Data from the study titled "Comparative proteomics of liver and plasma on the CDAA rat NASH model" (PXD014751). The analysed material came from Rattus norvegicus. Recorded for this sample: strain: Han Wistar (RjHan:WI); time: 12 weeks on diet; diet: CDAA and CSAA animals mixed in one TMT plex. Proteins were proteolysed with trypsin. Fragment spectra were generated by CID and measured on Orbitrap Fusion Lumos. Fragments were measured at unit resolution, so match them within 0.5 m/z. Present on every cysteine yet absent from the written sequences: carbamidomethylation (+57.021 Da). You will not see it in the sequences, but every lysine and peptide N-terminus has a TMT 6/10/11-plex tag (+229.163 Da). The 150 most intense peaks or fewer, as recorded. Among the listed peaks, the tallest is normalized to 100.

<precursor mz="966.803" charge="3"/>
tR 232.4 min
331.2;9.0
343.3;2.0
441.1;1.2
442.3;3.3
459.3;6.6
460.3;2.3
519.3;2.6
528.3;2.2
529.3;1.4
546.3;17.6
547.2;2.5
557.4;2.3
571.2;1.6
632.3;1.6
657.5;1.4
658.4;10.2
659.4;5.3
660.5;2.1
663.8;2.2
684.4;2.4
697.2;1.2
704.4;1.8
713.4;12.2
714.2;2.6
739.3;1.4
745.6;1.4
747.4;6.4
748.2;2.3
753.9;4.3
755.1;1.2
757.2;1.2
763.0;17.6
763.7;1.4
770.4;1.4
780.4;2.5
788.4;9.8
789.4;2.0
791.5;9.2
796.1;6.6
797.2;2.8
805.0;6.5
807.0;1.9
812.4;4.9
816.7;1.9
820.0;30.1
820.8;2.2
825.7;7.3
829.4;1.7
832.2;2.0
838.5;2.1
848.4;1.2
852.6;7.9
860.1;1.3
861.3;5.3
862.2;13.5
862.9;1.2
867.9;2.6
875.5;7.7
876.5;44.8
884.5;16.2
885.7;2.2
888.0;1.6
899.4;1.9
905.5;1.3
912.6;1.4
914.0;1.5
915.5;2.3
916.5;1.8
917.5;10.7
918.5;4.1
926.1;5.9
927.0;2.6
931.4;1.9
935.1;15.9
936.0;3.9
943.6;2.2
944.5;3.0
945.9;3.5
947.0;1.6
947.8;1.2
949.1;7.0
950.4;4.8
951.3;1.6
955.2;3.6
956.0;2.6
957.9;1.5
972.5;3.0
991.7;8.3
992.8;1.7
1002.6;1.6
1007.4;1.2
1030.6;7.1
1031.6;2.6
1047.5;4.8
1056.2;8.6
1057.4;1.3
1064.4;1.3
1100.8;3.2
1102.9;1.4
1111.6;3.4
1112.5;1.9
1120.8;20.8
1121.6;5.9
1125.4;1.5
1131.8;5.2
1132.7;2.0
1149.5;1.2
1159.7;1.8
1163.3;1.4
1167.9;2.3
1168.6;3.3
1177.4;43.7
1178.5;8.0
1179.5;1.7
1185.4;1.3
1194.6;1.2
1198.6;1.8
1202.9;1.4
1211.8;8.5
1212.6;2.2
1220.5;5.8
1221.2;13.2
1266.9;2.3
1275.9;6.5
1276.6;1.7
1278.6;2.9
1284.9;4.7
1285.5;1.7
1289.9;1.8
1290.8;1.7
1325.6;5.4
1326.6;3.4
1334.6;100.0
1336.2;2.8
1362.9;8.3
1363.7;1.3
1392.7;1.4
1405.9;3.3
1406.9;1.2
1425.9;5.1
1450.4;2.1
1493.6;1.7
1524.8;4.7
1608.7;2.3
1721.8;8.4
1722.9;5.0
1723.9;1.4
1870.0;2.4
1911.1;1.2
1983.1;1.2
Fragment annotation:
y3: 331.2
y4: 459.3
y5: 546.3
y7: 788.4
y8: 917.5
y9: 1030.6
y12: 1405.9
y13²⁺: 753.9
y15²⁺: 884.5
y16²⁺: 949.1
b1: 343.3
b3: 557.4
b4: 658.4
b6: 915.5
b11²⁺: 747.4
b12: 1608.7
b12²⁺: 805.0
b13: 1721.8
b14²⁺: 935.1
b15²⁺: 991.7
b16²⁺: 1056.2
b21²⁺: 1334.6
b22²⁺: 1362.9
y5-H2O: 528.3
b19-H2O²⁺: 1211.8
b17²⁺ or y19²⁺: 1120.8
b18²⁺ or y10: 1177.4
y4+i: 460.3
y5+i: 547.2
y7+i: 789.4
y8+i: 918.5
y9+i: 1031.6
y12+i: 1406.9
b13+i: 1722.9
Suggested sequence: IVDTPCSEM(ox)NTDIFLEEISQVGR 0.99
Modified residues: oxidation on M9
Elemental formula: C120[13C]4H201N30[15N]O44S2
Theoretical neutral mass: 2897.3990 Da
Explained intensity: 46%
Cleavages seen: 18 of 22
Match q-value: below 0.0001
Protein: Aminopeptidase-like 1 (Npepl1, A0A8I5Y6D5)
Residues: 184-206
Measured neutral mass: 2897.387 Da
Order not fixed by the main ion series: V2-D3, P5-C6, M9-N10, E17-I18